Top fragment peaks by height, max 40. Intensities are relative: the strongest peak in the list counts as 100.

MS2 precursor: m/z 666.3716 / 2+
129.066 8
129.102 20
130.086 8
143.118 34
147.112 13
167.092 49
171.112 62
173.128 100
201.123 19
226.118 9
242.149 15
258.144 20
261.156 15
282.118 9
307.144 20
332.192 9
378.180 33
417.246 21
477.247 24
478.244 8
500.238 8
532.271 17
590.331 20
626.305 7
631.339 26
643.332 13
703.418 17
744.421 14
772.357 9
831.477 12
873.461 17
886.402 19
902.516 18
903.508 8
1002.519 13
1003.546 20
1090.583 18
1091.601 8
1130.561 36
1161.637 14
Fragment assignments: 129.102 y1-H2O | 130.086 y1-NH3 | 143.118 a2 | 147.112 y1 | 171.112 b2 | 242.149 b3 | 307.144 y2 | 378.180 y3 | 477.247 y4 | 590.331 y5 | 703.418 y6 | 831.477 y7 | 902.516 y8 | 1003.546 y9 | 1090.583 y10 | 1161.637 y11
Plausible peptides: {"VAASTAQLLVAC(cam)K": "very high"}
Molecular formula: C57H102N16O18S
Matched intensity: 43%
Bond coverage: 11 of 12
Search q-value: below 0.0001
Precursor neutral mass: 1330.729 Da
Specificity: one end was not made by the enzyme
Stretches of unproven order: V1-A2

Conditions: The sample comes from Homo sapiens. Sample conditions: material: L-PRF conditioned medium; extract: conditioned medium, 3 kDa ultrafiltration. Peptides were produced with trypsin as the protease. Instrument: LTQ Orbitrap Elite; fragmentation: HCD.